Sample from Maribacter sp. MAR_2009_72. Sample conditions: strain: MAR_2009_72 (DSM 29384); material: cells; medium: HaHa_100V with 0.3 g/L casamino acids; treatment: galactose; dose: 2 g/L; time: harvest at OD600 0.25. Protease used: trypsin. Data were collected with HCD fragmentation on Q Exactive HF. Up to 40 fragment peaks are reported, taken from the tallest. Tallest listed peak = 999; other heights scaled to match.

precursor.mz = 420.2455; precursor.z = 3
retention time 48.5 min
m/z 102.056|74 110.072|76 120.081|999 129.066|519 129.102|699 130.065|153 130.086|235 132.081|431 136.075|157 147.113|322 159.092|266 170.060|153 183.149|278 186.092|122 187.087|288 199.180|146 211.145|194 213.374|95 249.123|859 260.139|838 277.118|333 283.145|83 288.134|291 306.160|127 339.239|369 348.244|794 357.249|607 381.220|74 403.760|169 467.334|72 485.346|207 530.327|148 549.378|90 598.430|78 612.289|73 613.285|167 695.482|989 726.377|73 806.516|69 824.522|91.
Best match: TWFEPIKPIK - firm
Modifications: none
Mass error: +2.0 ppm
Intensity explained: 76%
Cleavages seen: 7 of 9
Observed mass: 1257.715 Da
Order not shown by the fragments: T1-W2, P8-I9
Labelled peaks: 120.081 Imm-F | 695.482 y6 | 249.123 int FE-CO | 260.139 a2 | 348.244 y6++ | 129.102 y1-H2O | 357.249 y3 | 339.239 y3-H2O | 277.118 int FE | 147.113 y1 | 288.134 b2 | 183.149 int PI-CO | 159.092 Imm-W | 130.086 y1-NH3 | 485.346 y4 | 211.145 int PI | 403.760 y7-H2O++ | 824.522 y7 | 549.378 int PIKPI | 598.430 y5 | 102.056 Imm-E | 467.334 y4-H2O | 806.516 y7-H2O